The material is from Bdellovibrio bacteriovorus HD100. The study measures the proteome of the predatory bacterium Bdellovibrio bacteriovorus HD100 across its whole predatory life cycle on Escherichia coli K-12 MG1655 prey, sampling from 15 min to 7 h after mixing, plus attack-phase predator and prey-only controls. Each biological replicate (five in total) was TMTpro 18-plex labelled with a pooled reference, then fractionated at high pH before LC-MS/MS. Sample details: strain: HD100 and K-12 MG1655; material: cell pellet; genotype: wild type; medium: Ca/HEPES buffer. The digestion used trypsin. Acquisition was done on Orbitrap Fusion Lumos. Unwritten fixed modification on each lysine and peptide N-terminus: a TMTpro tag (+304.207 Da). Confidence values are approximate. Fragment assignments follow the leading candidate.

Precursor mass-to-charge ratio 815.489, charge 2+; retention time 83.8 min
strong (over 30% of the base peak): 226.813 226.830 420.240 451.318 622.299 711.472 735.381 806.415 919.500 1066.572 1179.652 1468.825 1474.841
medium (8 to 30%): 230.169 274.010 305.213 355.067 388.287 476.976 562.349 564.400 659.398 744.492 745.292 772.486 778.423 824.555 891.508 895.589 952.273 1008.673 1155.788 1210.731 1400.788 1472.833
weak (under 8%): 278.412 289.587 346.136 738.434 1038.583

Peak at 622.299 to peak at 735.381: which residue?
The gap comes to 113.082. The residue that fits is leucine or isoleucine (L/I), residue mass 113.084.

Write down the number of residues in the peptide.
9 residues in total.

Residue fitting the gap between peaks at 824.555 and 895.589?
That is a gap of 71.034, so it matches alanine (A) (residue mass 71.037).

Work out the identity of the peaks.
305.213 -> whole tag | 420.240 -> b1 | 451.318 -> y1 | 562.349 -> y7++ | 564.400 -> y2 | 622.299 -> b3 | 711.472 -> y3 | 735.381 -> b4 | 778.423 -> a5 | 806.415 -> b5 | 824.555 -> y4 | 891.508 -> a6 | 895.589 -> y5 | 919.500 -> b6 | 1008.673 -> y6 | 1066.572 -> b7 | 1179.652 -> b8 | 1210.731 -> y8

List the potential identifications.
* DSDLALFIK (99%)

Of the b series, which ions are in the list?
b1, b3, b4, b5, b6, b7 and b8.

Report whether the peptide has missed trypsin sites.
None.

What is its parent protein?
Flagellar biosynthetic protein FliP (fliP, Q6MI49), residues 152 to 160.